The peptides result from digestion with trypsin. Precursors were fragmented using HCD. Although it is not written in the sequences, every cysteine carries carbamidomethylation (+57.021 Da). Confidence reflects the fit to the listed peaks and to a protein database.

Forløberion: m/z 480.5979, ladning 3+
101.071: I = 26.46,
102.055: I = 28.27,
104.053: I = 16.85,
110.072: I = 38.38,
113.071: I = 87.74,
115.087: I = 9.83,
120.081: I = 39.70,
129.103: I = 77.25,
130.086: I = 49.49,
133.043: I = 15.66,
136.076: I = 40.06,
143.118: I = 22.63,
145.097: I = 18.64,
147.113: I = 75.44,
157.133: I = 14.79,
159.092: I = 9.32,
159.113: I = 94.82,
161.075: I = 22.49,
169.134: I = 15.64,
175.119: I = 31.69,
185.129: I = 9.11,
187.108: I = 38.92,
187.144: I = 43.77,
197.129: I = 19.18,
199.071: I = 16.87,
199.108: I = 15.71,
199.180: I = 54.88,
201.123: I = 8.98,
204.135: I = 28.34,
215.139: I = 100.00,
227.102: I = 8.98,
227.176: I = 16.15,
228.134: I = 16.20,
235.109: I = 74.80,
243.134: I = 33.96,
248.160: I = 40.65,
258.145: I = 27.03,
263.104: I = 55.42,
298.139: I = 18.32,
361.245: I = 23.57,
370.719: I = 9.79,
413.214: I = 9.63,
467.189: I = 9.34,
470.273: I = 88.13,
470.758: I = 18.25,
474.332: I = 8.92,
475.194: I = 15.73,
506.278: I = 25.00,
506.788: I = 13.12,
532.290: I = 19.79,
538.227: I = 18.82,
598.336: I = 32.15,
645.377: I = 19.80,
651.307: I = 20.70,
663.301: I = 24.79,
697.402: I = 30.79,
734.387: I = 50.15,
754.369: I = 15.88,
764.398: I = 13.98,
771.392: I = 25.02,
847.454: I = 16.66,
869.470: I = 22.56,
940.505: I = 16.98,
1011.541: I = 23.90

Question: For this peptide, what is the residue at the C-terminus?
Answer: The residue is lysine (K).

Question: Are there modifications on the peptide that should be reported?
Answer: No, none.

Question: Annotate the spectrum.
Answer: 147.113 [y1+], 248.160 [y2+], 361.245 [y3+], 474.332 [y4+], 370.719 [y6++], 869.470 [y7+], 940.505 [y8+], 470.758 [y8++], 1011.541 [y9+], 506.278 [y9++], 243.134 [b2+], 129.103 [y1-H2O+], 130.086 [y1-NH3+], 215.139 [a2+], 258.145 [internal-SVA], 467.189 [internal-AEHE], 102.055 [imm(E)], 110.072 [imm(H)]

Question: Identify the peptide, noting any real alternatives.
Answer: LESVAAEHEILTK
P(correct): 0.99
Alternative assignments: none